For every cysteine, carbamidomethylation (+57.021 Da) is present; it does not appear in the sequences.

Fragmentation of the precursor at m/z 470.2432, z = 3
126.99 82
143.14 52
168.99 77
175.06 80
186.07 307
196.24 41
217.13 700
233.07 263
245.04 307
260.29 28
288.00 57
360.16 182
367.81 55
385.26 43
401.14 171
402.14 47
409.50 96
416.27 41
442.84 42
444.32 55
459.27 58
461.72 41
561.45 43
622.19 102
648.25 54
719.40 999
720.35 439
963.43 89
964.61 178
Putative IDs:
1. MM[Oxidation]GKLLAMDGGIR - 0.50
2. M[Oxidation]MGKLLAMDGGIR - 0.45
Ions assigned, taking the likeliest candidate: y1 = 175.06, b4^2 = 233.07, y2 = 288.00, y7^2 = 360.16, y4-NH3 = 385.26, b11^2 = 561.45, y6 = 648.25, y7 = 719.40, y7+i = 720.35

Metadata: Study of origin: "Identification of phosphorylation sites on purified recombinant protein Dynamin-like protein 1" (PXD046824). Sample from Homo sapiens. The study asks whether the mitochondrial fission GTPase Drp1 is phosphorylated at S579 by ERK2 kinase. Purified recombinant wild-type Drp1 or an S600D phosphomimetic mutant was phosphorylated in vitro by ERK2 and analysed by mass spectrometry to identify phosphorylation sites. Spectra from Orbitrap Fusion. The fragment scans are low resolution (about ±0.5 m/z).